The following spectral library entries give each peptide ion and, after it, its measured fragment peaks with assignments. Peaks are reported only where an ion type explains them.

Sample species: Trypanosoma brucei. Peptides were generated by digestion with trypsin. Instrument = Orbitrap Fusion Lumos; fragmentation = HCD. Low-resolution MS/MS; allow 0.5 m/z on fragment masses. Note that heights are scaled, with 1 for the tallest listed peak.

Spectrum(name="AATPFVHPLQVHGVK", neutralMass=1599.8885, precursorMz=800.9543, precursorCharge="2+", peakList=[(143.1,0.14,"b2"),(147.1,0.14,"y1"),(244.2,0.13,"b3"),(246.2,0.18,"y2"),(303.2,0.18,"y3"),(323.2,0.13,"b4-H2O"),(440.3,0.29,"y4"),(508.1,0.24,"y9^2+"),(539.3,0.15,"y5"),(679.7,0.32,"y12^2+"),(780.5,0.15,"y7"),(877.6,1.00,"y8"),(878.6,0.27,"y8 isotope"),(1014.7,0.38,"y9"),(1015.7,0.16,"y9 isotope"),(1357.8,0.20,"y12"),(1358.8,0.14,"y12 isotope")])
Confidence: 0.99